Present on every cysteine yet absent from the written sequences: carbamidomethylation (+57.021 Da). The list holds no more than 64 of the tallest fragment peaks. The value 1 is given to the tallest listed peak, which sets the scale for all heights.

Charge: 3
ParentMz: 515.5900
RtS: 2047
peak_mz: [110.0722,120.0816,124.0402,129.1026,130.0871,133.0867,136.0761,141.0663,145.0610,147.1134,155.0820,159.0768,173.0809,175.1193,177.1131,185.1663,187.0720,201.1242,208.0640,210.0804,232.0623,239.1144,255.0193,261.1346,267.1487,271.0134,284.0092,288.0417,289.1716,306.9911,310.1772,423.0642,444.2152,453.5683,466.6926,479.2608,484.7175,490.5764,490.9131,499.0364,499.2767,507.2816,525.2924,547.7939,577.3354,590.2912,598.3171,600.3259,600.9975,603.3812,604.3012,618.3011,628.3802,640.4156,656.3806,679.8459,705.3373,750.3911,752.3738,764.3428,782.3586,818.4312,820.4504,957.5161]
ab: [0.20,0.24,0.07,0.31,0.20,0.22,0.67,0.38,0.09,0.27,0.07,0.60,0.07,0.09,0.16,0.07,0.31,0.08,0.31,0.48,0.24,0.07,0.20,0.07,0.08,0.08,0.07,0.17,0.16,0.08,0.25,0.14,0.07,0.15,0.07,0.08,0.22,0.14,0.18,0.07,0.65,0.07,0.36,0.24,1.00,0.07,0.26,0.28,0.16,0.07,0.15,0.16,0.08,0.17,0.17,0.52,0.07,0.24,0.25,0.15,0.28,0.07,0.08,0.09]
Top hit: GEYTHHKDPGIYK
Estimated confidence: 99%
Lower-ranked matches: n/a
PTMs: none; Chemical formula: C70H101N19O21; Theoretical neutral mass: 1543.7419 Da; Precursor error: +4.0 ppm; Bond coverage: 8 of 12
Ion assignments: 577.3354 = y5, 136.0761 = immonium Y, 159.0768 = a2, 679.8459 = y11²⁺, 129.1026 = y1-H2O, 187.0720 = b2, 147.1134 = y1, 598.3171 = y10²⁺, 310.1772 = y2, 547.7939 = y9²⁺, 484.7175 = b8²⁺, 130.0871 = y1-NH3, 110.0722 = immonium H, 618.3011 = b11²⁺, 289.1716 = y5²⁺, 453.5683 = y11³⁺, 957.5161 = y8, 820.4504 = y7, 479.2608 = y8²⁺, 155.0820 = PG internal, 239.1144 = TH internal

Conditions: The sample material stems from Homo sapiens. The fragments were produced by HCD.